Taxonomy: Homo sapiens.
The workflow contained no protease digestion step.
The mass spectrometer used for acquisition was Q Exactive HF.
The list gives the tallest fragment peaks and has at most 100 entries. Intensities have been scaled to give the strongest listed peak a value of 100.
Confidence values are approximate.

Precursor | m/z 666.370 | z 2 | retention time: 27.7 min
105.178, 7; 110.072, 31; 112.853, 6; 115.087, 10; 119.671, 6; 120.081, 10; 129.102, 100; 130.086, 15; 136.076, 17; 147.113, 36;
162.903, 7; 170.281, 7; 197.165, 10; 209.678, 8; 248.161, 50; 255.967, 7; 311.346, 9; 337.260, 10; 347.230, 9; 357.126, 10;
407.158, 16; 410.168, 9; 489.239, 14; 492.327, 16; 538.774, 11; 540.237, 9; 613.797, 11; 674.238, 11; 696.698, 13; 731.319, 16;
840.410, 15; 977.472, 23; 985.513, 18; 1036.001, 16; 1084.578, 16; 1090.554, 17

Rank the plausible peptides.
KLLHSENYVTK, probability 99%

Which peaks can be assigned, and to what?
147.11 is y1; 248.16 is y2; 347.23 is y3; 840.41 is y7; 977.47 is y8; 489.24 is y8++; 1090.55 is y9; 492.33 is b4; 985.51 is b8; 1084.58 is b9; 129.10 is y1-H2O; 130.09 is y1-NH3; 337.26 is b3-H2O; 407.16 is int ENY; 110.07 is immonium H; 136.08 is immonium Y

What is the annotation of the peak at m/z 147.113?
m/z: 147.113 | Ion: y1 | Description: the last residue (K), charge 1+

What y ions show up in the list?
y1, y2, y3, y7, y8 and y9.

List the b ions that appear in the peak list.
b4, b8 and b9.

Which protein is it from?
Calcium-binding protein 39 (CAB39, Q9Y376), residues 216 to 226.